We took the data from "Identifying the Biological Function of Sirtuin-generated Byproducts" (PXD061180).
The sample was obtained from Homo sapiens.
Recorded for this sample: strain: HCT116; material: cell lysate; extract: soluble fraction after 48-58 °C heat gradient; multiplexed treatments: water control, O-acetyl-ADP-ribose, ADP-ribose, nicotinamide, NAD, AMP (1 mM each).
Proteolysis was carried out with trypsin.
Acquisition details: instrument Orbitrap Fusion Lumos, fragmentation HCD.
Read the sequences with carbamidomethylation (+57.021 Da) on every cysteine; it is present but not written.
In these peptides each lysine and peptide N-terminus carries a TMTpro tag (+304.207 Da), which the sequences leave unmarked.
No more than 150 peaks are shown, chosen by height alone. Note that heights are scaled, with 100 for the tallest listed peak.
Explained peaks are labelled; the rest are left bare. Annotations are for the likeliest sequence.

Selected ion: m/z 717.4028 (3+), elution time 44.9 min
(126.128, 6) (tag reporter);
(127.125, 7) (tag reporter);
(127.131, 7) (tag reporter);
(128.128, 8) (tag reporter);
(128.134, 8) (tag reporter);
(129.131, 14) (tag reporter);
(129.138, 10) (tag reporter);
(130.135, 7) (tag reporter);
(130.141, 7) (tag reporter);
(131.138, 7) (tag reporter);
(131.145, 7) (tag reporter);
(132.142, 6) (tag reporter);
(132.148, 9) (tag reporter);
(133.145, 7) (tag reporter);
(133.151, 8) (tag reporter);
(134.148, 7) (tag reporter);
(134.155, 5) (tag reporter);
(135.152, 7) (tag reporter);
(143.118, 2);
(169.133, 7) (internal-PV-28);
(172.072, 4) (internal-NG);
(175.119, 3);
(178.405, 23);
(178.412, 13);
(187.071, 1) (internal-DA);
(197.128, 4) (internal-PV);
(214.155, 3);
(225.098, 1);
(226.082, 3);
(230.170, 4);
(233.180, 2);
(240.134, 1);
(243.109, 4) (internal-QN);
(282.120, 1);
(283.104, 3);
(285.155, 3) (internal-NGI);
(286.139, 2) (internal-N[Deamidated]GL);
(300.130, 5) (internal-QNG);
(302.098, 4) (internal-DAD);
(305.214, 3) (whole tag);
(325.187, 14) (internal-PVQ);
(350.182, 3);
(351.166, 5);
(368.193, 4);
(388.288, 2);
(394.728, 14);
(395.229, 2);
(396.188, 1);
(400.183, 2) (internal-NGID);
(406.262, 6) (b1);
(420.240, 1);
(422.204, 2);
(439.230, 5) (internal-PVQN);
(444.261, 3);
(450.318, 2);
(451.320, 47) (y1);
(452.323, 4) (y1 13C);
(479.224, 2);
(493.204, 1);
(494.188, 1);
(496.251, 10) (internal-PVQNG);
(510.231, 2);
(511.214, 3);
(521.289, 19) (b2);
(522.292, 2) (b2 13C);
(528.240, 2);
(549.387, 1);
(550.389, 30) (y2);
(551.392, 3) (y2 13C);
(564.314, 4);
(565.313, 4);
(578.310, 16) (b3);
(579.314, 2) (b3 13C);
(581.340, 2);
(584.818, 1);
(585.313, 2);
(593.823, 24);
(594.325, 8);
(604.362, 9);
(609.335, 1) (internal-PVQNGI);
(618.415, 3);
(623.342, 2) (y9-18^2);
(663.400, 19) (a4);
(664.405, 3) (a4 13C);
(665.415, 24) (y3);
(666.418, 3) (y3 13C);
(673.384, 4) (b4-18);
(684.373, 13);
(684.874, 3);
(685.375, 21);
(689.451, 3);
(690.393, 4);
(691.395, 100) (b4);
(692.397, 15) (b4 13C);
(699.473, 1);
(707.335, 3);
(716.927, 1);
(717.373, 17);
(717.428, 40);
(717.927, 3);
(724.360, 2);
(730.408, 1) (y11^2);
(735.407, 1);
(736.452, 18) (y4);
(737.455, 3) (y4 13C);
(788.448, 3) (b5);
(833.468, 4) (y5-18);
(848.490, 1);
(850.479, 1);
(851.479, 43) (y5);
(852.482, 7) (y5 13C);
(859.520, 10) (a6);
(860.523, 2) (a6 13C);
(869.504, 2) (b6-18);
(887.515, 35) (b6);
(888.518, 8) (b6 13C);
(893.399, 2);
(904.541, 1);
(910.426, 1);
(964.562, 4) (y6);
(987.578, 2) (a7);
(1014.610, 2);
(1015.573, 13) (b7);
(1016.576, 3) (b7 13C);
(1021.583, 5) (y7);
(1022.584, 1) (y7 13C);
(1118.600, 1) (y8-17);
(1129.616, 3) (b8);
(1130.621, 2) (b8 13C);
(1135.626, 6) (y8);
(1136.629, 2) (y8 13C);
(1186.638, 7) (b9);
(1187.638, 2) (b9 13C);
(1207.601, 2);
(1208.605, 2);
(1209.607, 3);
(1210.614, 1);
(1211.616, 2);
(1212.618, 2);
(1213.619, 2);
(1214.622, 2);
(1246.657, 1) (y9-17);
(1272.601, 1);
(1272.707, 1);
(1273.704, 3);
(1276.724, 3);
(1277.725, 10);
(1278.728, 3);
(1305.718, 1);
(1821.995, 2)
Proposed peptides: {"TN[Deamidated]GLPVQNGIDADVK": "very strong"}
Mods: deamidation on N2; Chemical formula: C81[13C]14H158N20[15N]4O31; Calculated mass: 2149.1876 Da; Bonds covered: 14 of 14; Neutral mass: 2149.187 Da; Order taken from the database: none